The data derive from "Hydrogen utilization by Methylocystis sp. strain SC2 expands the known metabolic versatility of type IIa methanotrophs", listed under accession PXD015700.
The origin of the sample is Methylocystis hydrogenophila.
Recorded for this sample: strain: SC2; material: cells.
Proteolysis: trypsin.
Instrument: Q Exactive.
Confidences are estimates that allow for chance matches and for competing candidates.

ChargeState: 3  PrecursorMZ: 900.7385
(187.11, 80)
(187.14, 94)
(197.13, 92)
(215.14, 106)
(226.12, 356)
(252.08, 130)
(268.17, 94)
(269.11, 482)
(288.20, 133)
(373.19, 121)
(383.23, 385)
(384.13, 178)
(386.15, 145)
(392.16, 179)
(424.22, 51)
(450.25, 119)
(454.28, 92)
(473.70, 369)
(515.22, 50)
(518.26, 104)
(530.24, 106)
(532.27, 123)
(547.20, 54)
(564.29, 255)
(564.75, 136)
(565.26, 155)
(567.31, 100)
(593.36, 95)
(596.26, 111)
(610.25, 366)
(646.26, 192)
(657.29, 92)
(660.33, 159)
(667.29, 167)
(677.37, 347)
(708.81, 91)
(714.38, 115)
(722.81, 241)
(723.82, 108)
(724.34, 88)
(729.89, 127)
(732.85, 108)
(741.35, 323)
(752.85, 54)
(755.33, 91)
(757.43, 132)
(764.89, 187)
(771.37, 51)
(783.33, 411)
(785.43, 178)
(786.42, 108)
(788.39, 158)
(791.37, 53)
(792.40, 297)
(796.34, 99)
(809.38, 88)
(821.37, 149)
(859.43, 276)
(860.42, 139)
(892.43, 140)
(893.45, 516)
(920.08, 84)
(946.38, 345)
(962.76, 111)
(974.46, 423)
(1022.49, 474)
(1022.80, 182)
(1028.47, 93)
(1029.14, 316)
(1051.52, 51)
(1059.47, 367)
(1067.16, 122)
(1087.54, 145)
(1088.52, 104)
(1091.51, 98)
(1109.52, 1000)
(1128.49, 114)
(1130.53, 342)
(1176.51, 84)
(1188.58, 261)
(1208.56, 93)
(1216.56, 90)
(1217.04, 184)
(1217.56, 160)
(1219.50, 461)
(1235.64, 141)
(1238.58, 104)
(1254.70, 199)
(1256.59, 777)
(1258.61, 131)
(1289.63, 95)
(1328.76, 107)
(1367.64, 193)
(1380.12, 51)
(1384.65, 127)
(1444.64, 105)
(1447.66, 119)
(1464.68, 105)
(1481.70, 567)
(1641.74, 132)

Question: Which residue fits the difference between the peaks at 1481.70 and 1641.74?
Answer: Spacing 160.04 -> cysteine (C) with carbamidomethylation, residue mass 160.03.

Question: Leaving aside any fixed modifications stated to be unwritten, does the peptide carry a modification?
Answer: Yes, this peptide carries carbamidomethylation on C9.

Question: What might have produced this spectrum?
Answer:
* MHDYVHYIC(+57.02)PQFSETDINFQR | almost certain

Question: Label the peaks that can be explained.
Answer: 450.25 is y3, 564.29 is y4, 677.37 is y5, 792.40 is y6, 893.45 is y7, 1022.49 is y8, 1109.52 is y9, 1256.59 is y10, 1384.65 is y11, 1481.70 is y12, 741.35 is y12(2+), 1641.74 is y13, 821.37 is y13(2+), 1216.56 is y19(2+), 269.11 is b2, 384.13 is b3, 547.20 is b4, 646.26 is b5, 783.33 is b6, 392.16 is b6(2+), 946.38 is b7, 473.70 is b7(2+), 1059.47 is b8, 530.24 is b8(2+), 1219.50 is b9, 610.25 is b9(2+), 722.81 is b11(2+), 796.34 is b12(2+), 1091.51 is y9-18, 1238.58 is y10-18, 1367.64 is y11-17, 1464.68 is y12-17, 732.85 is y12-17(2+), 755.33 is a6, 226.12 is int. PQ, 373.19 is int. PQF, 386.15 is int. C(+57.02)PQ, 515.22 is int. HDYV

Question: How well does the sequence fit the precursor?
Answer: The error is +1.5 ppm relative to the theoretical m/z of 900.7372.

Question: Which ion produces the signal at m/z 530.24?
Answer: The annotation at m/z 530.24 is b8(2+), which stands for the first 8 residues (MHDYVHYI), charge 2+.

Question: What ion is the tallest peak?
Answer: The ion at m/z 1109.52 is y9, corresponding to the last 9 residues (SETDINFQR), charge 1+.

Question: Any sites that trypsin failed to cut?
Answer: No missed cleavages.